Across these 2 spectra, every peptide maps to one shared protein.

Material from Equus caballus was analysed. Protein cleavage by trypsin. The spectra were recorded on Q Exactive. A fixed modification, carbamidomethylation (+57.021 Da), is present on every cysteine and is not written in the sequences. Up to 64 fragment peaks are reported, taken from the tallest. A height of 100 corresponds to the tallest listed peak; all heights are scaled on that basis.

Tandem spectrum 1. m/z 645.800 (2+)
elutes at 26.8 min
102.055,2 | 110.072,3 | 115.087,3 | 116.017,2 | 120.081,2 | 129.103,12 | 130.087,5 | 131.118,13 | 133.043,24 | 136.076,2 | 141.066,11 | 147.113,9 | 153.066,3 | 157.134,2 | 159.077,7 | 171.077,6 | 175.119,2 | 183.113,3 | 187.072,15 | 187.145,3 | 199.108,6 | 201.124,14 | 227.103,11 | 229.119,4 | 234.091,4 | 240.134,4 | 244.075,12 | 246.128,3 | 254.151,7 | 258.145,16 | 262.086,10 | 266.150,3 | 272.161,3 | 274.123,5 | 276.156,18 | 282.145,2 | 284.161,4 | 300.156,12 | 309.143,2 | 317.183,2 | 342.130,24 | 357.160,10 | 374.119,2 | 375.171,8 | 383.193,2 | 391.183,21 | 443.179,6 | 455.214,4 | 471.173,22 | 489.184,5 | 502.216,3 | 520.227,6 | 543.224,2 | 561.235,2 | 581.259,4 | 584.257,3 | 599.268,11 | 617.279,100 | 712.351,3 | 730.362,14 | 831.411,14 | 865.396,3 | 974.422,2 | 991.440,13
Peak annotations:
| m/z | ion |
|---|---|
| 147.113 | y(1) |
| 276.156 | y(2) |
| 391.183 | y(3) |
| 520.227 | y(4) |
| 617.279 | y(5) |
| 309.143 | y(5)^2+ |
| 730.362 | y(6) |
| 831.411 | y(7) |
| 991.440 | y(8) |
| 187.072 | b(2) |
| 300.156 | b(3) |
| 561.235 | b(5) |
| 129.103 | y(1)-18 |
| 130.087 | y(1)-17 |
| 258.145 | y(2)-18 |
| 502.216 | y(4)-18 |
| 599.268 | y(5)-18 |
| 712.351 | y(6)-18 |
| 974.422 | y(8)-17 |
| 282.145 | b(3)-18 |
| 543.224 | b(5)-18 |
| 159.077 | a(2) |
| 272.161 | a(3) |
| 199.108 | PE-28 internal |
| 201.124 | DI-28 internal |
| 227.103 | PE internal |
| 229.119 | DI internal |
| 234.091 | CT-28 internal |
| 244.075 | CT-18 internal |
| 246.128 | IC-28 internal |
| 262.086 | CT internal |
| 274.123 | IC internal |
| 342.130 | PED internal |
| 357.160 | ICT-18 internal |
| 374.119 | EDE internal |
| 375.171 | ICT internal |
| 455.214 | LPED internal |
| 471.173 | PEDE internal |
| 102.055 | immonium E |
| 133.043 | immonium C(cam) |
Rank 1: ADICTLPEDEK
Confidence in the match: high
Not ruled out: none in contention

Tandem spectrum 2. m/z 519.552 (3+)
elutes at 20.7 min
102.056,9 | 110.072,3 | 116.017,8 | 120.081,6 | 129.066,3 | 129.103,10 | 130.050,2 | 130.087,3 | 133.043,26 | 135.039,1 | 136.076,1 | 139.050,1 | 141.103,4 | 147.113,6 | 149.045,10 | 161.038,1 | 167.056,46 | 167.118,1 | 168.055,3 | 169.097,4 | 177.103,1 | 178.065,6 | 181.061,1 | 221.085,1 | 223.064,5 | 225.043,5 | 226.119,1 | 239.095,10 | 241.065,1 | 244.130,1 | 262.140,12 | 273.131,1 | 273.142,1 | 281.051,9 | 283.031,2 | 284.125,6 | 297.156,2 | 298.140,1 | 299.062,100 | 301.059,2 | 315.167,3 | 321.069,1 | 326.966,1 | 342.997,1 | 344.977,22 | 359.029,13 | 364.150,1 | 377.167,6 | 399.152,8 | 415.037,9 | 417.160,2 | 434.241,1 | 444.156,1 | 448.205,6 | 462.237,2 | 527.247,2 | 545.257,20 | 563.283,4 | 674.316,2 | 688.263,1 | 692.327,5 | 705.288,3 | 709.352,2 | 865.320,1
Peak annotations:
| m/z | ion |
|---|---|
| 147.113 | y(1) |
| 262.140 | y(2) |
| 377.167 | y(3) |
| 448.205 | y(4) |
| 545.257 | y(5) |
| 273.131 | y(5)^2+ |
| 705.288 | y(6) |
| 865.320 | y(7) |
| 315.167 | b(3) |
| 462.237 | b(4) |
| 563.283 | b(5) |
| 692.327 | b(6) |
| 129.103 | y(1)-18 |
| 130.087 | y(1)-17 |
| 244.130 | y(2)-18 |
| 527.247 | y(5)-18 |
| 688.263 | y(6)-17 |
| 297.156 | b(3)-18 |
| 298.140 | b(3)-17 |
| 273.142 | b(5)-18^2+ |
| 674.316 | b(6)-18 |
| 434.241 | a(4) |
| 284.125 | PAD internal |
| 364.150 | DFT internal |
| 399.152 | PADD internal |
| 444.156 | CPAD internal |
| 102.056 | immonium E |
| 120.081 | immonium F |
| 133.043 | immonium C(cam) |
Rank 1: KADFTECCPADDK
Confidence in the match: high
Not ruled out: none in contention

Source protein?
Albumin (ALB, P35747).

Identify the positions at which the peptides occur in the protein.
KADFTECCPADDK (185-197), ADICTLPEDEK (534-544).

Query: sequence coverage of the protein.
Residue count: 24 covered of 607 total (4%).